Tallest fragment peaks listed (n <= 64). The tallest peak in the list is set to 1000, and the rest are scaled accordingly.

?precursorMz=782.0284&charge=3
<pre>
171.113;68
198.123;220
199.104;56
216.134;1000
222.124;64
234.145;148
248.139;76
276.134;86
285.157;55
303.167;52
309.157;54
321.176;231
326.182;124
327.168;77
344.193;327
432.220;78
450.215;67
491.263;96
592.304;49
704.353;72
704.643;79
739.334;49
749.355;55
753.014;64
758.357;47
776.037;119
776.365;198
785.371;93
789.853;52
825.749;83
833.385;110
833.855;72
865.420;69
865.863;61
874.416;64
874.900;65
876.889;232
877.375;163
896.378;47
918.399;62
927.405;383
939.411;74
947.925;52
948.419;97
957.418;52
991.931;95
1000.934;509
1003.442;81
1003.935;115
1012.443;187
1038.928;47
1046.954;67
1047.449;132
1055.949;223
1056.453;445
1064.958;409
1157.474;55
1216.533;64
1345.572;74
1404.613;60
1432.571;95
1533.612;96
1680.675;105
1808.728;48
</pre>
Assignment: SKQFTSSTSYNRGDSTFESKS
ID confidence: very strong
Modified residues: none
Elemental formula: C98H150N28O39
From protein: Fibrinogen alpha chain (FGA, P02671)
Protein's organism: Homo sapiens
Observed mass: 2343.063 Da
Order taken from the database: S9-R12, G13-D14, S15-F17, K20-S21
Annotated peaks: 216.134: b2, 1000.934: y18++, 1056.453: y19-NH3++, 1064.958: y19++, 927.405: y17++, 344.193: b3, 876.889: y16++, 321.176: y3, 1055.949: b19++, 198.123: b2-H2O, 776.365: p-NH3+++, 1012.443: b18++, 234.145: y2, 1047.449: b19-NH3++, 326.182: b3-H2O, 776.037: p-H2O+++, 1003.935: b18-NH3++, 833.385: y15++, 948.419: b17++ 13C, 491.263: b4, 991.931: y18-H2O++, 785.371: y7, 276.134: int. QF, 1003.442: b18-H2O++, 327.168: b3-NH3, 248.139: int. QF-CO, 939.411: y9-H2O, 450.215: y4, 1046.954: b19-H2O++, 753.014: y20+++, 918.399: y17-H2O++, 199.104: b2-NH3, 749.355: b7-NH3, 303.167: y3-H2O, 789.853: y14++, 947.925: b17++, 957.418: y9, 739.334: y13++, 592.304: b5

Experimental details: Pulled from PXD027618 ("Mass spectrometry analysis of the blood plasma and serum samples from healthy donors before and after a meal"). Species of origin: Homo sapiens. Experimental condition: material: blood serum; clinical group: healthy; extract: endogenous peptides (below 10 kDa ultrafiltrate, C18 desalted). Data were acquired on peptides that had not been treated with a protease. Instrument: Q Exactive HF.